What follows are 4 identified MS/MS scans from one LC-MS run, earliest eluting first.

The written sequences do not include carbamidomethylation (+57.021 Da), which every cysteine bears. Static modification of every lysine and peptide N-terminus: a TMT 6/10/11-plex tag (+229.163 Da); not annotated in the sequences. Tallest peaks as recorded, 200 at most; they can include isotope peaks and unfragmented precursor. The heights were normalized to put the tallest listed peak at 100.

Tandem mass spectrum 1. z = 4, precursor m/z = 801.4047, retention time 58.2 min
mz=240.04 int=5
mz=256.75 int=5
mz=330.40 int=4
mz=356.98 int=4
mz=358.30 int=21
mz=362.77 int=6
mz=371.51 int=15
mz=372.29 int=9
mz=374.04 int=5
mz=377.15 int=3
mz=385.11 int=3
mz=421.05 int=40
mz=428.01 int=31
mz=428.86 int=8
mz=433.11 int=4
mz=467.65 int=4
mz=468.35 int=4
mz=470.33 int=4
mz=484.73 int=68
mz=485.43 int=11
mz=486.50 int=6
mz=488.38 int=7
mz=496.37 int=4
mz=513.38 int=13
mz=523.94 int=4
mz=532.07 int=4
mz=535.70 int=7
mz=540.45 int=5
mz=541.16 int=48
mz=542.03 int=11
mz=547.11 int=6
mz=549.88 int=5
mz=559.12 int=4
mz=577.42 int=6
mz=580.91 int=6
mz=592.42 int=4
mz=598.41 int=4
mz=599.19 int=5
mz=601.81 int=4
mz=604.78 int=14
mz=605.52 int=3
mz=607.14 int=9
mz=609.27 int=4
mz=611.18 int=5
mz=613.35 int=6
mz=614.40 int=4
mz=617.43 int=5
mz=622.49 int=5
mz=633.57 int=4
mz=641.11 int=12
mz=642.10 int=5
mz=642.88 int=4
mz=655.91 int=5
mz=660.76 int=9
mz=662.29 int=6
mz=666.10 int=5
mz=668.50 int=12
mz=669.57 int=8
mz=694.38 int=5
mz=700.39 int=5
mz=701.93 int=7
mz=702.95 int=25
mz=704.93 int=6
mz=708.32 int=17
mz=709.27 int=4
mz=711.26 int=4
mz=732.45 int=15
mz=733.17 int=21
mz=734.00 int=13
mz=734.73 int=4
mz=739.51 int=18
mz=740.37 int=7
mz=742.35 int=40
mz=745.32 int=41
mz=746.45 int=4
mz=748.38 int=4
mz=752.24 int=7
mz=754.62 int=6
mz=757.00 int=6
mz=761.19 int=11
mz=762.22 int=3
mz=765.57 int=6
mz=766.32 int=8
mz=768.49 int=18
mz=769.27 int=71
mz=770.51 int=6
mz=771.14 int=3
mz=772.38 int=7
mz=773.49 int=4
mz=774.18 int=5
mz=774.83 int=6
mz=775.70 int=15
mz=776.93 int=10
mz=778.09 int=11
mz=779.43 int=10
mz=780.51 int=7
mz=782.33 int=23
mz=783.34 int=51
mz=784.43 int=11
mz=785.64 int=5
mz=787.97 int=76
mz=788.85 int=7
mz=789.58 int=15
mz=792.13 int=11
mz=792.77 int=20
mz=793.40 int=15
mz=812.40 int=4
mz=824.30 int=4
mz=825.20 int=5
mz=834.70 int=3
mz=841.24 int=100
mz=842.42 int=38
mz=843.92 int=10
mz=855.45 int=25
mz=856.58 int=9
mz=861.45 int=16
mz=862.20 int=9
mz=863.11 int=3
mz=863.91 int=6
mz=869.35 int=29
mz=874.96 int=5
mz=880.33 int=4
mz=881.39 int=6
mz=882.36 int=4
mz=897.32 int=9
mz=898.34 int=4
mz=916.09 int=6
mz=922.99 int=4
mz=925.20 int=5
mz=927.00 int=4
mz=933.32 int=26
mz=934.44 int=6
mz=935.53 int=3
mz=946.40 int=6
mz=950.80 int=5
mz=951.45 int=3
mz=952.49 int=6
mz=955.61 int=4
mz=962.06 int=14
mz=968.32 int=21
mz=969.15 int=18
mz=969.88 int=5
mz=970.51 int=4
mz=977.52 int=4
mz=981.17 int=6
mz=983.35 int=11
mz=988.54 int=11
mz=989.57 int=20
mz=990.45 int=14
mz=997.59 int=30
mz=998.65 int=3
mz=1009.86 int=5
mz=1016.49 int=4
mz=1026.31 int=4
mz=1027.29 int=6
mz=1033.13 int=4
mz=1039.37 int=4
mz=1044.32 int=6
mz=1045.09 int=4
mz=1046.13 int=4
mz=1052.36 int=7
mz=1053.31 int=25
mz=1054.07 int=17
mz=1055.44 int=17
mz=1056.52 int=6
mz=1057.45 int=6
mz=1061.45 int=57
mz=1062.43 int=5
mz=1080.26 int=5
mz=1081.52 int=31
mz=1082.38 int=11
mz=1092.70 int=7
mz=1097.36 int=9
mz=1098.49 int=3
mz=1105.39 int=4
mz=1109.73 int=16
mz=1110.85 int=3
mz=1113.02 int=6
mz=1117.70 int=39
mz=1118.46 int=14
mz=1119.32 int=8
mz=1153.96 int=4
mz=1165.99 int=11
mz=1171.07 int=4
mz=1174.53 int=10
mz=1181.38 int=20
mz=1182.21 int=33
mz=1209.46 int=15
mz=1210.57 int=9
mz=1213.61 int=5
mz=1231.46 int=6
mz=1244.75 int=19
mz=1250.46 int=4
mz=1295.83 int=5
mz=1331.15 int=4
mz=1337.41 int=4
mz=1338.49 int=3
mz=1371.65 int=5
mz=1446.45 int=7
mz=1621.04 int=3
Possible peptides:
* QQQQLLIQQQQQQQQQQPQQNHMS [99%]
Mass error: -0.1 ppm | Cleavages seen: 14 of 23 | Protein: Protein lin-7 homolog A (Lin7a, Q8JZS0) | Taxon: Mus musculus
Assigned peaks: 374.04 y3 | 841.24 y7 | 421.05 y7²⁺ | 1097.36 y9 | 869.35 y14²⁺ | 933.32 y15²⁺ | 997.59 y16²⁺ | 1061.45 y17²⁺ | 1174.53 y19²⁺ | 358.30 b1 | 742.35 b4 | 855.45 b5 | 968.32 b6 | 1081.52 b7 | 1209.46 b8 | 861.45 b12²⁺ | 989.57 b14²⁺ | 1117.70 b16²⁺ | 732.45 y12-H2O²⁺ | 988.54 y16-H2O²⁺ | 842.42 y7 isotope | 856.58 b5 isotope | 1082.38 b7 isotope | 1098.49 y9 isotope | 1210.57 b8 isotope

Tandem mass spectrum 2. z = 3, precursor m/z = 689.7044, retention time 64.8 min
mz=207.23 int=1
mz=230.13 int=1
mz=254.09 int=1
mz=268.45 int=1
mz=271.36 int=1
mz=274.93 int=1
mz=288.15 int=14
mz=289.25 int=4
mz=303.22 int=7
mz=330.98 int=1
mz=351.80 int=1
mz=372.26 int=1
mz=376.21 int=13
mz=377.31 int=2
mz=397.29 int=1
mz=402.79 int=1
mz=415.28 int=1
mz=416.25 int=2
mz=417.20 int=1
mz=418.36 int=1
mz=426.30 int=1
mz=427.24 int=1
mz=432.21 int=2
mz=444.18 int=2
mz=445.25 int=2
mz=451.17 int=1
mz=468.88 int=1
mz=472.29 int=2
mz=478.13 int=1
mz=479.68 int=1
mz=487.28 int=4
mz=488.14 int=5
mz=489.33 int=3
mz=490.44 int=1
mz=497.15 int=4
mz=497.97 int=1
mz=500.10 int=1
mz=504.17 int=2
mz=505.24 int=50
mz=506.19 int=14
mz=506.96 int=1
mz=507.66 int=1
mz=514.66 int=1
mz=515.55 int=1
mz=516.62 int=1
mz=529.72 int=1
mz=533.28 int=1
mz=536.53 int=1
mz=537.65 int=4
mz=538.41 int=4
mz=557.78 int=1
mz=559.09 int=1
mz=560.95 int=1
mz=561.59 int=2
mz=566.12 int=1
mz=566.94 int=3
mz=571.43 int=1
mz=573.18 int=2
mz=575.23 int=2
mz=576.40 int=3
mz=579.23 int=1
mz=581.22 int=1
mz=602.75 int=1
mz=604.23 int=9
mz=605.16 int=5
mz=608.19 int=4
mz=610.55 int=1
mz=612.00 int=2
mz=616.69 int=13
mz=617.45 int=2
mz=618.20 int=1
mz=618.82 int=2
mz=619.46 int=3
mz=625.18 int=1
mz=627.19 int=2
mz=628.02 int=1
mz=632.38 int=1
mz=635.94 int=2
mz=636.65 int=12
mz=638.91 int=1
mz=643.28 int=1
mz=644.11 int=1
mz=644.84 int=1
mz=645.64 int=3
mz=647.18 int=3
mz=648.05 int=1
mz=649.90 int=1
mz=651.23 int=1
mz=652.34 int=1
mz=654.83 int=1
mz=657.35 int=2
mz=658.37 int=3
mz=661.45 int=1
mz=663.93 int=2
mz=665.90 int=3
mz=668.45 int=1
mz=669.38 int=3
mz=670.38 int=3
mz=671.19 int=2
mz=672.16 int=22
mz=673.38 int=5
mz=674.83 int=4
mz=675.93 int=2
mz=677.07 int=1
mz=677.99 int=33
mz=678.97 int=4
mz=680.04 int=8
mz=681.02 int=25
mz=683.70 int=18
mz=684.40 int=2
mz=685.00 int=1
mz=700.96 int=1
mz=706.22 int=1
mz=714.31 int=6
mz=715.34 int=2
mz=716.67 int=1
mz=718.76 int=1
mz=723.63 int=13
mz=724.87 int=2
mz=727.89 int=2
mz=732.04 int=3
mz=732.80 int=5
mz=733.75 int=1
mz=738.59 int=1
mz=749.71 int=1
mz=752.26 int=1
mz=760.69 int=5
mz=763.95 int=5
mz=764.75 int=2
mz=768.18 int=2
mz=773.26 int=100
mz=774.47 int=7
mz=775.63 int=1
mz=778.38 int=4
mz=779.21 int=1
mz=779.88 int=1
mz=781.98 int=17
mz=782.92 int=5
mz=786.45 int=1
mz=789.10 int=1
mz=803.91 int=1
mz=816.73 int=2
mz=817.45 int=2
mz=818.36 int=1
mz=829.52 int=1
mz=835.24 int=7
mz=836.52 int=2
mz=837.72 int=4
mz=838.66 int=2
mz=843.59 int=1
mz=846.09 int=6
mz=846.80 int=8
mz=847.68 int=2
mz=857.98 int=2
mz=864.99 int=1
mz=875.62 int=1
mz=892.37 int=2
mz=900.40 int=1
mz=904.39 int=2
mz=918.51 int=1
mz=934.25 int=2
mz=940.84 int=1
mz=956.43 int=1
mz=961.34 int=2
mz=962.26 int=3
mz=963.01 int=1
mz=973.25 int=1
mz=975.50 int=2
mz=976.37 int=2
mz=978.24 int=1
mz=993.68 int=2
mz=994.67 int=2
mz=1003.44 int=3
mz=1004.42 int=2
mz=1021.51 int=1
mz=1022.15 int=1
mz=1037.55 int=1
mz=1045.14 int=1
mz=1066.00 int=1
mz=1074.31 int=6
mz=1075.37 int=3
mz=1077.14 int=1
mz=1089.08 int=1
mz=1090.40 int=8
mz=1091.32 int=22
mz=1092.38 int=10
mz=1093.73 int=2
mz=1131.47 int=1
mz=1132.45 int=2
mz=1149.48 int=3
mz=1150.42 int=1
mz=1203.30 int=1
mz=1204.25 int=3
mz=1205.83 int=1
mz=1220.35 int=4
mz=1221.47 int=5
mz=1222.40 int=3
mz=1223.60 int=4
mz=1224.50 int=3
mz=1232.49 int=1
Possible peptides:
* DVNGTTSGIGTGSSVEK [99%]
Mass error: +0.8 ppm | Cleavages seen: 7 of 16
Assigned peaks: 376.21 y1 | 505.24 y2 | 604.23 y3 | 778.38 y5 | 835.24 y6 | 497.15 y8²⁺ | 444.18 b2 | 1074.31 b9 | 781.98 b15²⁺ | 846.80 b16²⁺ | 680.04 b13-H2O²⁺ | 773.26 b15-H2O²⁺ | 616.69 b11²⁺ or y11-H2O²⁺ | 636.65 b12-H2O²⁺ or b12-NH3²⁺ | 723.63 b14-H2O²⁺ or b14-NH3²⁺ | 683.70 precursor-H2O³⁺ | 377.31 y1 isotope | 506.19 y2 isotope | 779.21 y5 isotope | 1075.37 b9 isotope

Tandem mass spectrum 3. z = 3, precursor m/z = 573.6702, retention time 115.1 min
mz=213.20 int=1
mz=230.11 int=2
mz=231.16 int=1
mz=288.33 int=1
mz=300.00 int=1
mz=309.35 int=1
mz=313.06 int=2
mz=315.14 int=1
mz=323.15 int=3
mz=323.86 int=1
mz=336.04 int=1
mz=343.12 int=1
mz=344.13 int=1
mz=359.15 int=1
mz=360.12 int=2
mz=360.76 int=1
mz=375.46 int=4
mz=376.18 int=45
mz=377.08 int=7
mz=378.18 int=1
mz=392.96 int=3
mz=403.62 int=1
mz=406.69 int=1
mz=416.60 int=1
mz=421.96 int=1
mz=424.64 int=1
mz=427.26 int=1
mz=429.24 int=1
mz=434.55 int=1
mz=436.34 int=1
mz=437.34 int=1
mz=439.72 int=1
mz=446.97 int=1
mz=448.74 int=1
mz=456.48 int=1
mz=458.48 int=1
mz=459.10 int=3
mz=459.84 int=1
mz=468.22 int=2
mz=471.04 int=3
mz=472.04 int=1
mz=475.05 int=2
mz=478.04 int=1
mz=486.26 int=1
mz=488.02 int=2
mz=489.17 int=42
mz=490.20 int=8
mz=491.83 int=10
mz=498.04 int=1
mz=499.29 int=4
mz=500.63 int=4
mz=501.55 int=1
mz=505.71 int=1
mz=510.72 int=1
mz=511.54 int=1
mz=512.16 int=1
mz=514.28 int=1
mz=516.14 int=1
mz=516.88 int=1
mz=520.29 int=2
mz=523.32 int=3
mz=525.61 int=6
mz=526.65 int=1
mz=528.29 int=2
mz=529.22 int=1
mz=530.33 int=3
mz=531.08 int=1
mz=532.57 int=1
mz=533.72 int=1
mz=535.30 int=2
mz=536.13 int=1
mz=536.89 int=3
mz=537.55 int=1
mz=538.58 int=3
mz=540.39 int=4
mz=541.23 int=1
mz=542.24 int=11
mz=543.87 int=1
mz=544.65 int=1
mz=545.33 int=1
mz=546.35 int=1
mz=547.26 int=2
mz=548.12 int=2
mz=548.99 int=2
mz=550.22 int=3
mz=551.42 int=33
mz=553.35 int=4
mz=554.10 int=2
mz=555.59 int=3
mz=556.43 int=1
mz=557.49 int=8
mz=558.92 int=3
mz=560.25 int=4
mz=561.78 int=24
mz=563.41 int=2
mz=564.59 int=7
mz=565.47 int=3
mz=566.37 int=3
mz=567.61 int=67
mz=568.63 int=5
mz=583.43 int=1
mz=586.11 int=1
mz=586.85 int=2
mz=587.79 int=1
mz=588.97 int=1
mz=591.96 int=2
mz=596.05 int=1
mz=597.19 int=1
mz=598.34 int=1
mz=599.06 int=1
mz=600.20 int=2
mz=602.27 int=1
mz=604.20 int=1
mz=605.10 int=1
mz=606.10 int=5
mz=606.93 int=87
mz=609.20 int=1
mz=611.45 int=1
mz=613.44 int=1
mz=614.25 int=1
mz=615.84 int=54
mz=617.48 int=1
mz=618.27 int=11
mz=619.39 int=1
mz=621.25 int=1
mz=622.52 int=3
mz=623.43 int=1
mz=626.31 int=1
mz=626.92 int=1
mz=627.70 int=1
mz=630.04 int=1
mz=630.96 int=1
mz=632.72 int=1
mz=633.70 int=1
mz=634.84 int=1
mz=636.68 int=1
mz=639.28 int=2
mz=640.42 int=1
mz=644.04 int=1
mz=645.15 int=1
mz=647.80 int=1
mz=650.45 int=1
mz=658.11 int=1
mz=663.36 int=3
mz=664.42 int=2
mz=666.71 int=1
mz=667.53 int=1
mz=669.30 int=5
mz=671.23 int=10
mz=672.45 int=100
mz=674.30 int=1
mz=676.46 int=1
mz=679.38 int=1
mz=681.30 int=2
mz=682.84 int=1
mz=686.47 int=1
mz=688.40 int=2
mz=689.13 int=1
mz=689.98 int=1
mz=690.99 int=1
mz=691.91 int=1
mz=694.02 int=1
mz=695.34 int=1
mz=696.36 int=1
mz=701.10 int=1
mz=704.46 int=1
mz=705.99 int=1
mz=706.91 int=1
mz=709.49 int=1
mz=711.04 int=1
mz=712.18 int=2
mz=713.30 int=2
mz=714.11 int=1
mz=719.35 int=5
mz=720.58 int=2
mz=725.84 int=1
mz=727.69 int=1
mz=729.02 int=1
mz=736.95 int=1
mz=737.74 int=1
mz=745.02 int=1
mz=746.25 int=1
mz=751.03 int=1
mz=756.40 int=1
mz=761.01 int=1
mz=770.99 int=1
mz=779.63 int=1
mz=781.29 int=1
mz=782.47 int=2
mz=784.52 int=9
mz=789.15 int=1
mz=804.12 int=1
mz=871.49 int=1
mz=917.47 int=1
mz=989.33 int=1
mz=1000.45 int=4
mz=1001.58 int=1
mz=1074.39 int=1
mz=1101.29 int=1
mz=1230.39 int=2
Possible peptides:
* NDLVISETELK [99%]
Mass error: +1.2 ppm | Cleavages seen: 8 of 10
Assigned peaks: 376.18 y1 | 489.17 y2 | 618.27 y3 | 719.35 y4 | 468.22 y6²⁺ | 688.40 y10²⁺ | 459.10 b2 | 671.23 b4 | 784.52 b5 | 1000.45 b7 | 551.42 b8²⁺ | 615.84 b9²⁺ | 672.45 b10²⁺ | 600.20 y3-H2O | 491.83 b7-H2O²⁺ | 542.24 b8-H2O²⁺ | 606.93 b9-H2O²⁺ | 663.36 b10-H2O²⁺ | 567.61 precursor-H2O³⁺ | 377.08 y1 isotope | 490.20 y2 isotope | 619.39 y3 isotope | 1001.58 b7 isotope

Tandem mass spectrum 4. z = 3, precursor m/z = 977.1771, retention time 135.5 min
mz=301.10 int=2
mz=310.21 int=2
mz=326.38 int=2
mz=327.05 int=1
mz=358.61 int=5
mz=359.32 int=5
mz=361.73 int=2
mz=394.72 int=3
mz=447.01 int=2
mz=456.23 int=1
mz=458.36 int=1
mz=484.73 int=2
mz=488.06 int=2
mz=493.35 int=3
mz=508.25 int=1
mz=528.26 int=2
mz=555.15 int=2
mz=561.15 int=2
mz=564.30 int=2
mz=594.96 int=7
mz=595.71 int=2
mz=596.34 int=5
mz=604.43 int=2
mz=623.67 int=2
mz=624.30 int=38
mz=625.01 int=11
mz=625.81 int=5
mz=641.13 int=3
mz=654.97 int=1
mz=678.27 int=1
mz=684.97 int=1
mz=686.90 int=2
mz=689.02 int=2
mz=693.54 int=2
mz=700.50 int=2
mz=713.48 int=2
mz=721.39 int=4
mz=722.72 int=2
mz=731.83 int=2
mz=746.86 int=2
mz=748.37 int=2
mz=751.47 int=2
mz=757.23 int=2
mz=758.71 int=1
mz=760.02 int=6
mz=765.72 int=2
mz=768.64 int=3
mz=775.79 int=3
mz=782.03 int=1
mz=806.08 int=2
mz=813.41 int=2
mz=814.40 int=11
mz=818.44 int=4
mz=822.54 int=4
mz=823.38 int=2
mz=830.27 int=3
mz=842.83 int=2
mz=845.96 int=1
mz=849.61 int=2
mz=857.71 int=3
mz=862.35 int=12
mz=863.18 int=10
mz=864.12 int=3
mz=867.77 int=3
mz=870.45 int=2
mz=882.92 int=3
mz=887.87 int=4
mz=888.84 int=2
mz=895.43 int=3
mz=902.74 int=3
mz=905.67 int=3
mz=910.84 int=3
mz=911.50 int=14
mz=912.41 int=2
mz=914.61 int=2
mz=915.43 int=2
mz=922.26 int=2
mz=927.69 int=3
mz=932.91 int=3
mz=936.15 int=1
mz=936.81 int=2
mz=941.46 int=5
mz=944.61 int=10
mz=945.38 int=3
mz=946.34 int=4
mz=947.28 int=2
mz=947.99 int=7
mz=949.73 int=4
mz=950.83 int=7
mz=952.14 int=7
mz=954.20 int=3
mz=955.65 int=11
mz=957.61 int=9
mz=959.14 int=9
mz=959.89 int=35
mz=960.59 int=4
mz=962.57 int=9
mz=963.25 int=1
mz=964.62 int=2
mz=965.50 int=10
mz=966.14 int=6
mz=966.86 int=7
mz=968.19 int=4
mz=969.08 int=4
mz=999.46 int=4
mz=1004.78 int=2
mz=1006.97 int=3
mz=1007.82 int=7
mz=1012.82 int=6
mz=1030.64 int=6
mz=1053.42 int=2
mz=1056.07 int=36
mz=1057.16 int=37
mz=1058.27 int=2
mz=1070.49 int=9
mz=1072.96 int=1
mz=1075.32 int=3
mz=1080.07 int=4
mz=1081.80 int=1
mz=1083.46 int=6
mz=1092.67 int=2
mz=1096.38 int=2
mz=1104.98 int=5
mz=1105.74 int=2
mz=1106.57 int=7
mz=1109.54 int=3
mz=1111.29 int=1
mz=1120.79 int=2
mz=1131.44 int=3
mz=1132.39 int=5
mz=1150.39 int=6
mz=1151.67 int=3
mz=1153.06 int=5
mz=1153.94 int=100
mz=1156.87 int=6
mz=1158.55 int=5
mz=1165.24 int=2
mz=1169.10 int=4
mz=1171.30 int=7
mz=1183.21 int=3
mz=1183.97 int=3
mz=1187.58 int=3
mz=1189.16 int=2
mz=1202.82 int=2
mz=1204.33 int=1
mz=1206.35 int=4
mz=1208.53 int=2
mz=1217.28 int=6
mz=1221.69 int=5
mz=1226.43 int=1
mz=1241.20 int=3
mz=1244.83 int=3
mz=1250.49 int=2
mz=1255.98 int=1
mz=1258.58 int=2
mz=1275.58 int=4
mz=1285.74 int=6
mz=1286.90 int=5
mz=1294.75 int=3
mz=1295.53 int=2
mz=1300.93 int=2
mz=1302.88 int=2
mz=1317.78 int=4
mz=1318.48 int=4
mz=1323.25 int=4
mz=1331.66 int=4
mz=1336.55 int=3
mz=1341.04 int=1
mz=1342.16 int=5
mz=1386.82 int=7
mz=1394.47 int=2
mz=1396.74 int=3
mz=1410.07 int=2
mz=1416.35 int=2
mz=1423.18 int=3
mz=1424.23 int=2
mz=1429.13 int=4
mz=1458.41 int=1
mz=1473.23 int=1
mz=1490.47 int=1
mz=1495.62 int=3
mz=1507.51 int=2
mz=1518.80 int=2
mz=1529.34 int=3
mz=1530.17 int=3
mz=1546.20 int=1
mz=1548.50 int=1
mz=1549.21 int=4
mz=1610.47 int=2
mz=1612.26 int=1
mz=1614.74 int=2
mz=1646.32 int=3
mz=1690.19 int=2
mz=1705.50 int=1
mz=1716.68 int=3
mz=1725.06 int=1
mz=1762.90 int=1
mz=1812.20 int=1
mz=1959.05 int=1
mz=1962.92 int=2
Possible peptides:
* EPPAPPPPPPPPPPPPLPTYASCSSR [90%]
Mass error: +1.6 ppm | Cleavages seen: 11 of 25 | Protein: WAS/WASL-interacting protein family member 3 (Wipf3, P0C7L0) | Taxon: Mus musculus
Assigned peaks: 830.27 y7 | 814.40 y15²⁺ | 862.35 y16²⁺ | 959.89 y18²⁺ | 1056.07 y20²⁺ | 1153.94 y22²⁺ | 1189.16 y23²⁺ | 359.32 b1 | 624.30 b4 | 721.39 b5 | 818.44 b6 | 915.43 b7 | 1109.54 b9

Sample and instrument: The study's record names Homo sapiens and Mus musculus. Sample details: material: hippocampus; tmt channels: Ubqln2 knockout and wild type littermates mixed; method: TMT10-plex SPS-MS3, Orbitrap Fusion; fraction: 12. Proteolysis: trypsin. Fragmentation was done with CID. Fragment m/z values are accurate only to about 0.5.